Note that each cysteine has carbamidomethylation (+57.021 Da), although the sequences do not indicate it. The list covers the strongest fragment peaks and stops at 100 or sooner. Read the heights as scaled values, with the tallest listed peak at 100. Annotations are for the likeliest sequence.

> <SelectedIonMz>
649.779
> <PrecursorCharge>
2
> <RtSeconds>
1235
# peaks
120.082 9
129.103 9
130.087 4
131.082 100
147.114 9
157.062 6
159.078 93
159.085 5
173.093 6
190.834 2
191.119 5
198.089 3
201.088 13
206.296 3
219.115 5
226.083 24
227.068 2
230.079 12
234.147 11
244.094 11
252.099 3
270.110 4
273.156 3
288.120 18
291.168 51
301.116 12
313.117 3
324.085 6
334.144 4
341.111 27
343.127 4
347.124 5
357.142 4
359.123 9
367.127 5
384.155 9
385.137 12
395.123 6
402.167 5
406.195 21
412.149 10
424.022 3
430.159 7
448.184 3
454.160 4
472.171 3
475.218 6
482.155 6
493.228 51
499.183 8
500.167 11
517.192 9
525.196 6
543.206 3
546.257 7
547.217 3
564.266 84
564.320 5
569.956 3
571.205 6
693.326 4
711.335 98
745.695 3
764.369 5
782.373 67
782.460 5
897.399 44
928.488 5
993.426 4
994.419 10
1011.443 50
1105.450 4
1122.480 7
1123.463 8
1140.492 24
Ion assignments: 120.082 = imm(F), 129.103 = y1-18, 130.087 = y1-17, 131.082 = a2, 147.114 = y1, 159.078 = b2, 173.093 = int AE-28, 191.119 = int AF-28, 201.088 = int AE, 219.115 = int AF, 226.083 = int EN-18, 230.079 = int ND, 234.147 = y2, 244.094 = int EN, 270.110 = b3-18, 273.156 = y3-18, 288.120 = b3, 291.168 = y3, 301.116 = int NDA, 334.144 = int DAF, 341.111 = int END-18, 347.124 = int SDGS, 359.123 = int END, 384.155 = b4-18, 385.137 = b4-17, 402.167 = b4, 406.195 = y4, 430.159 = int AEND, 448.184 = int NDAF, 475.218 = y5-18, 493.228 = y5, 499.183 = b5-18, 500.167 = b5-17, 517.192 = b5, 546.257 = y6-18, 564.266 = y6, 571.205 = b6-17, 693.326 = y7-18, 711.335 = y7, 764.369 = y8-18, 782.373 = y8, 897.399 = y9, 993.426 = y10-18, 994.419 = y10-17, 1011.443 = y10, 1122.480 = y11-18, 1123.463 = y11-17, 1140.492 = y11
Leading candidate: SAENDAFASDGSK
Match confidence: 99%
Next best: n/a
Modifications: none | Chemical formula: C52H79N15O24 | Calculated mass: 1297.5422 Da | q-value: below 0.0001 | Taxon: Trichoplusia ni | Precursor neutral mass: 1297.543 Da

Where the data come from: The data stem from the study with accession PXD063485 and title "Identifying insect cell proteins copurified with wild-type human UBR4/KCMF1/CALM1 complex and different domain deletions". The specimen is from Trichoplusia ni. Sample conditions: strain: High Five cells; material: purified recombinant human UBR4/KCMF1/CALM1 complex with copurified insect proteins; extract: HisTrap affinity and size-exclusion purification. Peptides were produced with trypsin as the protease. Tandem mass spectra were obtained on Orbitrap Exploris 480 by means of HCD fragmentation.